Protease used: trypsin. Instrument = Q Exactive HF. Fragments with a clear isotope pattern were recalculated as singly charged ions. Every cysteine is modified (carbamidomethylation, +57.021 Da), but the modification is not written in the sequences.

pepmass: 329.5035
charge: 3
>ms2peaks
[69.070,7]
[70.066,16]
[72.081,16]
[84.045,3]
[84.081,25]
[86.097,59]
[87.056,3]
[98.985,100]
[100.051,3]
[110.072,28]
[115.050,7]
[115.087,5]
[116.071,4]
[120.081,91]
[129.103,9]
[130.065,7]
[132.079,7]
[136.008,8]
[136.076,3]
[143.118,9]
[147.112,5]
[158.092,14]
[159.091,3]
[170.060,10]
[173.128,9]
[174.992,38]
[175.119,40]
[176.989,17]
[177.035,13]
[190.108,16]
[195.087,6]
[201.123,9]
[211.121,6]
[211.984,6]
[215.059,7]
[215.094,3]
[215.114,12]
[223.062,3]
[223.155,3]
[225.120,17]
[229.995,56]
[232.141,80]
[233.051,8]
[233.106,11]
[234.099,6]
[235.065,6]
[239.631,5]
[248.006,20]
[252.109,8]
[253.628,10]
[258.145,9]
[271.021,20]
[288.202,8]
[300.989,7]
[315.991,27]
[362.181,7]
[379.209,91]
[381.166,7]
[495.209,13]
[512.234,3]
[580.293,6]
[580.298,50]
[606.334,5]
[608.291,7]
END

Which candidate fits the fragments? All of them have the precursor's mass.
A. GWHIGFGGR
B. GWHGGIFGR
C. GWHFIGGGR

Result: B, GWHGGIFGR.

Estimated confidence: very high, 99%
Interpreted peaks: {"175.119": "y1", "232.141": "y2", "379.209": "y3", "190.108": "y3^2+", "606.334": "y6", "381.166": "b3", "495.209": "b5", "608.291": "b6", "158.092": "y1-NH3", "215.114": "y2-NH3", "362.181": "y3-NH3", "580.298": "a6", "87.056": "internal GG-CO", "115.050": "internal GG", "195.087": "internal HG", "252.109": "internal HGG", "86.097": "imm L/I", "110.072": "imm H", "120.081": "imm F", "159.091": "imm W"}